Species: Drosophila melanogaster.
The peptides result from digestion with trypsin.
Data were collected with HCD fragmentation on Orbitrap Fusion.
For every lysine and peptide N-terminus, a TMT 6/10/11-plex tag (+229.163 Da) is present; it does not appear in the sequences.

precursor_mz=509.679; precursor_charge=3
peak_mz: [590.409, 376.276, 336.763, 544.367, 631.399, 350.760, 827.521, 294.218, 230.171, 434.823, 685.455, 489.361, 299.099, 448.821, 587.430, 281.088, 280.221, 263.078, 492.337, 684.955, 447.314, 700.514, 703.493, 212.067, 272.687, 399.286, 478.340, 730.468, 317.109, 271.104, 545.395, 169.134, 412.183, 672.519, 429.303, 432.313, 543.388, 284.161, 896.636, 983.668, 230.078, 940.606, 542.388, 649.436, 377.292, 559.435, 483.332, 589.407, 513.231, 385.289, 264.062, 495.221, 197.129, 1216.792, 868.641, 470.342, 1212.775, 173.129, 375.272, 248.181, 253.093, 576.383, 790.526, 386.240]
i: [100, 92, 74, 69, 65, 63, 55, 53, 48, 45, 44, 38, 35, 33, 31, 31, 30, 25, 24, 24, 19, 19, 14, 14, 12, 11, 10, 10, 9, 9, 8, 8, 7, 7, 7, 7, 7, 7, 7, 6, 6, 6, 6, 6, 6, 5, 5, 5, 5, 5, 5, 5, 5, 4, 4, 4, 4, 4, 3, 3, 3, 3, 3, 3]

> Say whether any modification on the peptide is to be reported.
No modifications to list.

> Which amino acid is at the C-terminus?
Lysine (K).

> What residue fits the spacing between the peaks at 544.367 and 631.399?
The peaks are 87.032 apart, matching serine (S) with residue mass 87.032.

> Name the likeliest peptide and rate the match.
KIPVSPAK (prob. 99%)

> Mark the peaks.
169.134	int. PV-CO
197.129	int. PV
230.171	whole tag
272.687	y3^2
284.161	int. PVS
294.218	b1^2
350.760	b2^2
376.276	y1
399.286	b3^2
429.303	y2-H2O
447.314	y2
448.821	b4^2
483.332	b5-H2O^2
492.337	b5^2
544.367	y3
559.435	a1
576.383	b7^2
587.430	b1
631.399	y4
672.519	a2
700.514	b2
730.468	y5
827.521	y6
868.641	a4
896.636	b4
940.606	y7
983.668	b5